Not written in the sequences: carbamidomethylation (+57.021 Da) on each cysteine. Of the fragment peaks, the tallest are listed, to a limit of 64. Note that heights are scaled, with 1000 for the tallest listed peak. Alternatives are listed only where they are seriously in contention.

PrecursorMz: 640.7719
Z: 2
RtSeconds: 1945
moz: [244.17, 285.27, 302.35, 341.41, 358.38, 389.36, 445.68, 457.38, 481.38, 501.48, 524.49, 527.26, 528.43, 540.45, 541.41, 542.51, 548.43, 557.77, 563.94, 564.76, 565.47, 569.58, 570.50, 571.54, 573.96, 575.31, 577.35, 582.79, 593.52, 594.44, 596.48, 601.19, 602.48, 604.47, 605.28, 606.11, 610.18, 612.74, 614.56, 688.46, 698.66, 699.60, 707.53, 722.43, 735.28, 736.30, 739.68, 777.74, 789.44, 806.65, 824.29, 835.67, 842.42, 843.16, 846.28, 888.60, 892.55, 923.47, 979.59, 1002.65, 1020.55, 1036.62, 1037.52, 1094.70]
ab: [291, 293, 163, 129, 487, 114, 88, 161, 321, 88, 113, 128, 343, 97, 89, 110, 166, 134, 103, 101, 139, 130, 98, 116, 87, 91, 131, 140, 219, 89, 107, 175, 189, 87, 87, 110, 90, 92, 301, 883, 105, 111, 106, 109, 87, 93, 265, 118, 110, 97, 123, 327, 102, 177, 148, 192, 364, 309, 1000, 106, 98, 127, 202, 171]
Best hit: WDSGFCAVNPK (secure, 99%)
Mods: only the fixed ones
Precursor error: -28.3 ppm
Bond coverage: 9 of 10
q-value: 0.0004
From protein: Coronin-1A (CORO1A, P31146)
Residues: 35-45
Precursor neutral mass: 1279.529 Da
Peptide ends: one end was not made by the enzyme
Stretches of unproven order: P10-K11
Fragment assignments:
ion	m/z
y2	244.17
b2	302.35
y3	358.38
b3	389.36
y4	457.38
y9-H2O²⁺	481.38
y5	528.43
b5-H2O	575.31
y6	688.46
b6-H2O	735.28
y7	835.67
y8	892.55
b8	923.47
y9	979.59
b9-NH3	1020.55
b9	1037.52
y10	1094.70

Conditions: The sample analysed here came from Homo sapiens. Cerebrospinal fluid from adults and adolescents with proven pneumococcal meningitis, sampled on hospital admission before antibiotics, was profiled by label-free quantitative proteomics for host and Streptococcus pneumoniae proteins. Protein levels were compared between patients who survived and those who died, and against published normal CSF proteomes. Conditions of this sample: material: cerebrospinal fluid; clinical group: pneumococcal meningitis; time: hospital admission, before antibiotics. The enzyme used for digestion was trypsin. Mass spectrometer LTQ Orbitrap, fragmentation CID. Fragments were measured at unit resolution, so match them within 0.5 m/z.